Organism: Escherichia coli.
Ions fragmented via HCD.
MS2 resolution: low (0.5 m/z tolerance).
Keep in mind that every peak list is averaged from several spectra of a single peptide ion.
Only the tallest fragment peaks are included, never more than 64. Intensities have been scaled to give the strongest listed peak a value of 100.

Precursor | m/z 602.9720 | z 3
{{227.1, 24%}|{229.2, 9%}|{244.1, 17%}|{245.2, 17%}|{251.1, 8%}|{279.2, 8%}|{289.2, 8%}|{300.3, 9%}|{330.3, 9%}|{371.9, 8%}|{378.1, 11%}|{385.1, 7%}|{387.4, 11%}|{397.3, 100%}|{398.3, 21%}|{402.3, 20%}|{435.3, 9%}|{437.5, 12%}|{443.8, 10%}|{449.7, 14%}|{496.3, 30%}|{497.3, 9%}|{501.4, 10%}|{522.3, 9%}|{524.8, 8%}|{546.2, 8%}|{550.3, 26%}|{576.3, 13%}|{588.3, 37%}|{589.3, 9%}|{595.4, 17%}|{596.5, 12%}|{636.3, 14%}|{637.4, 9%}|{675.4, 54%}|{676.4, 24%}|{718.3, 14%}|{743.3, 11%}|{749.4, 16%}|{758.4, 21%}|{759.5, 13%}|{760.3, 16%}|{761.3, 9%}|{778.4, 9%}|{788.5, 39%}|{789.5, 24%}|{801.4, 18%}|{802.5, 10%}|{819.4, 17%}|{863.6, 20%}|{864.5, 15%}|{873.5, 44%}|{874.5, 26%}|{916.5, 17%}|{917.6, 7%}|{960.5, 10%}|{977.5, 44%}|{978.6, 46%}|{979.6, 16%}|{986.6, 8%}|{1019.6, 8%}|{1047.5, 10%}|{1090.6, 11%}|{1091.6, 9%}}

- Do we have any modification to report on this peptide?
  No modification to report.

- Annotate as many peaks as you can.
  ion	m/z
y2	289.2
y3	402.3
y4	501.4
y4^2	251.1
y5	588.3
y6	675.4
y7	788.5
y8	916.5
b5	576.3
b7	778.4
b9	1019.6
y3-NH3	385.1
b7-H2O or b14^2	760.3
y5 iso1	589.3
y6 iso1	676.4
y7 iso1	789.5
y8 iso1	917.6

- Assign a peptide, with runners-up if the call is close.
  MTNNDTTLQLSSVLNR
Confidence: 99%

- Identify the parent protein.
  Nitrogen regulatory protein (ptsN, P69829), residues 1 to 16.

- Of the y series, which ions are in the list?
  y2, y3, y4, y5, y6, y7 and y8.

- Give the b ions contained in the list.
  b5, b7 and b9.

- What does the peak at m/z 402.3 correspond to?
  The peak at m/z 402.3 is y3: the last 3 residues (LNR), charge 1+.